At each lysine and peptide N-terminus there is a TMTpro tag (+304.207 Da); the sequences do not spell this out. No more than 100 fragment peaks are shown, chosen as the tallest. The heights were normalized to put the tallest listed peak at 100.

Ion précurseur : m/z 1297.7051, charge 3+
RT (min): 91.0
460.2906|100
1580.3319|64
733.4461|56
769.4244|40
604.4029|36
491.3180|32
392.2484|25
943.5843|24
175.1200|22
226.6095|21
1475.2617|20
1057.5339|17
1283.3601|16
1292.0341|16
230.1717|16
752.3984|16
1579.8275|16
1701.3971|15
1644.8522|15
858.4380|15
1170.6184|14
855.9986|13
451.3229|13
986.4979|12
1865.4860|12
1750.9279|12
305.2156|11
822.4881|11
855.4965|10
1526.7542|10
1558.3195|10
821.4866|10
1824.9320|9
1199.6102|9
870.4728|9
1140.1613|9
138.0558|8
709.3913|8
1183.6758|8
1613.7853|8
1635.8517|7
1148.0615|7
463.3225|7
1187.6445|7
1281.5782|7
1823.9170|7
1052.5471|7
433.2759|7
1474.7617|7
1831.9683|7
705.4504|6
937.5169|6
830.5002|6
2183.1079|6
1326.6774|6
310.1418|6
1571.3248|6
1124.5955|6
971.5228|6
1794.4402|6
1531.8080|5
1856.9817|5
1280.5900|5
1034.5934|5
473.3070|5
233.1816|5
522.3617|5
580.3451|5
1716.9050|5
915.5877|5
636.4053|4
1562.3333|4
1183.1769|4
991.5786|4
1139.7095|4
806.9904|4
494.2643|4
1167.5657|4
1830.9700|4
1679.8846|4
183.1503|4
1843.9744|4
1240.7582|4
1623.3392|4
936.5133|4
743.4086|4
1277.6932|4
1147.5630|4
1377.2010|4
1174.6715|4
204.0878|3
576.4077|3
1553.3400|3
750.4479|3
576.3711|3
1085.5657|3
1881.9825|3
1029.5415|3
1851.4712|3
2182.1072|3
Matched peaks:
175.1200  y1+ +R
460.2906  y4+ +ALT
769.4244  y7+ +PPD
870.4728  y8+ +T
971.5228  y9+ +T
1085.5657  y10+ +N
1199.6102  y11+ +N
1526.7542  y14+ +PTE
1613.7853  y15+ +S
1823.9170  y17+ +PI
2182.1072  y21+
1474.7617  y28++
1579.8275  y30++ +PL
392.2484  b1+ +S
491.3180  b2+ +V
604.4029  b3+ +I
733.4461  b4+ +E
830.5002  b5+ +P
943.5843  b6+ +L
1139.7095  b8+ +PV
1240.7582  b9+ +T
855.4965  b13++
1034.5934  b17++
1183.1769  b20++ +PIS
752.3984  y7-NH3+
1571.3248  y30-NH3++
1635.8517  y31-NH3++
473.3070  b2-H2O+
1174.6715  b20-NH3++
1553.3400  b27-NH3++
463.3225  a2+
576.4077  a3+
705.4504  a4+
915.5877  a6+
1292.0341  precursor-NH3+++
310.1418  internal PPD
494.2643  internal PPDAL
305.2156  cleaved tag
855.9986  b13++ 13C
1183.6758  b20++ 13C
1475.2617  y28++ 13C
1824.9320  y17+ 13C
2183.1079  y21+ 13C
Peptide: SVIEPLPVTPTRDVATSPISPTENNTTPPDALTR [almost certain, 99%]
Precursor mass error: +8.7 ppm
Matched intensity: 56%
Protein match: Serine/threonine-protein kinase PAK 1 (Pak1, O88643)
Position in protein: 204-237
Species: Mus musculus
Neutral mass: 3890.093 Da

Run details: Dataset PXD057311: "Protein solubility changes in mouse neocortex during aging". Source organism: Mus musculus. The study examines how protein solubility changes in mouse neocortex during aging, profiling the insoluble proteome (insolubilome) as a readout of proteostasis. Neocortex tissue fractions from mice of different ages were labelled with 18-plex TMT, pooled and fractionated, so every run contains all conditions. Neocortex tissue fractions run on short gels, in-gel trypsin digestion, TMT 18-plex labelling, pooling, basic pH reverse phase fractionation, nano C18 LC-MS/MS (90 min gradient) in data-dependent HCD mode on an Orbitrap. Conditions of this sample: run type: fraction series; material: neocortex; fraction: basic pH fraction 64. The peptides come from proteins digested with trypsin. Mass spectrometer: Orbitrap Exploris 480. Fragmentation method: HCD.